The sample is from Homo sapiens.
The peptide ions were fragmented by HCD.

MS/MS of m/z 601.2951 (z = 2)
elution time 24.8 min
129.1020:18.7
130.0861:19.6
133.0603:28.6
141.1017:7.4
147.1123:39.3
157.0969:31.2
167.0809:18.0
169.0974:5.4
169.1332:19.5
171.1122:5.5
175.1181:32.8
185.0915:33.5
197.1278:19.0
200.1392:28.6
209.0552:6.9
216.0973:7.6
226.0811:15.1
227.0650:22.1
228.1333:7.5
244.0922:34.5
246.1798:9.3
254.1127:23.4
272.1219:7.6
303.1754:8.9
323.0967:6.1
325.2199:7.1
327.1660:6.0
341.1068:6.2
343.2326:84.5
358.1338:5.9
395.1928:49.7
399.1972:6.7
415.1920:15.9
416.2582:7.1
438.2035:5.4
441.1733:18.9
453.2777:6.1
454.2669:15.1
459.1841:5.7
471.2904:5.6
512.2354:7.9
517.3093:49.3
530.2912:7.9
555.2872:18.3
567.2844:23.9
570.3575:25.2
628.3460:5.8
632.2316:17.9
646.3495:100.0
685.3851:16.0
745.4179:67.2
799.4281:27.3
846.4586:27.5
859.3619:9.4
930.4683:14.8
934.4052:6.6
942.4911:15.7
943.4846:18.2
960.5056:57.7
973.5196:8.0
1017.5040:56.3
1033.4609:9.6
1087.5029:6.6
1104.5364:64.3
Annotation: 129.1020 y1-H2O, 130.0861 y1-NH3, 147.1123 y1, 157.0969 a2, 167.0809 b2-H2O, 185.0915 b2, 246.1798 y2, 254.1127 b3-H2O, 272.1219 b3, 325.2199 y3-H2O, 343.2326 y3, 453.2777 y4-H2O, 454.2669 y4-NH3, 471.2904 y4, 570.3575 y5, 632.2316 b6, 685.3851 y6, 799.4281 y7, 859.3619 b8, 930.4683 y8, 1017.5040 y9, 1087.5029 y10-NH3, 1104.5364 y10
Assignment: PSSMNDVQPVK
Confidence: secure
Formula: C50H84N14O18S
Mass error: -4.3 ppm
Explained intensity: 41%
Bond coverage: 10 of 10
From protein: Uncharacterized protein C12orf50 (C12orf50, Q8NA57)
Location: 270-280
Taxon: Homo sapiens
Residues the ladder does not order: none